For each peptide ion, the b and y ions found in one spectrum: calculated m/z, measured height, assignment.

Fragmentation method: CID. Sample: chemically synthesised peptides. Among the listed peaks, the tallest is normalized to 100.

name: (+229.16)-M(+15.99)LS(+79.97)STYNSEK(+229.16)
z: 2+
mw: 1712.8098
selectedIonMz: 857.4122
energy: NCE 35
msms:
  376.276: 48  # y1
  377.206: 27  # b1
  490.290: 14  # b2
  505.318: 10  # y2
  529.272: 1  # y7 2+
  592.350: 27  # y3
  612.771: 4  # y8 2+
  657.288: 4  # b3
  706.393: 31  # y4
  744.320: 7  # b4
  845.368: 3  # b5
  869.457: 26  # y5
  970.504: 21  # y6
  1008.431: 6  # b6
  1057.536: 100  # y7
  1122.474: 10  # b7
  1209.506: 3  # b8
  1224.535: 13  # y8
  1337.619: 4  # y9
  1338.549: 14  # b9

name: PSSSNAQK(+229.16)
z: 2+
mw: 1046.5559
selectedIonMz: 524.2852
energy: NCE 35
msms:
  185.092: 6  # b2
  272.124: 4  # b3
  345.211: 2  # y4 2+
  359.156: 7  # b4
  376.276: 74  # y1
  388.727: 2  # y5 2+
  432.243: 8  # y6 2+
  473.199: 13  # b5
  475.759: 8  # y7 2+
  504.334: 100  # y2
  544.236: 11  # b6
  575.371: 59  # y3
  672.295: 11  # b7
  689.414: 32  # y4
  776.446: 23  # y5
  863.478: 29  # y6
  950.510: 7  # y7

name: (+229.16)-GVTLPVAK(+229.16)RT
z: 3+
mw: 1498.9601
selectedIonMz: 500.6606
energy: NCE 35
msms:
  287.192: 8  # b1
  352.734: 5  # y4 2+
  386.260: 12  # b2
  402.269: 3  # y5 2+
  450.795: 25  # y6 2+
  487.308: 47  # b3
  507.337: 8  # y7 2+
  557.861: 23  # y8 2+
  600.392: 100  # b4
  607.395: 10  # y9 2+
  612.908: 45  # b8 2+
  633.424: 3  # y3
  704.462: 8  # y4
  796.513: 8  # b6
  803.530: 3  # y5
  900.583: 23  # y6
  1013.667: 3  # y7

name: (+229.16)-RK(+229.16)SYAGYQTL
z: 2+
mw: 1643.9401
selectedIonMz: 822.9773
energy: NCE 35
msms:
  361.208: 1  # y3
  386.271: 3  # b1
  524.271: 5  # y4
  532.834: 11  # b5 2+
  561.345: 7  # b6 2+
  630.345: 5  # y9 2+
  642.877: 32  # b7 2+
  652.330: 2  # y6
  706.906: 100  # b8 2+
  743.529: 32  # b2
  757.430: 55  # b9 2+
  815.393: 13  # y7
  830.561: 1  # b3
  993.625: 4  # b4
  1064.662: 5  # b5
  1121.683: 3  # b6
  1259.683: 6  # y9
  1284.746: 7  # b7
  1412.805: 3  # b8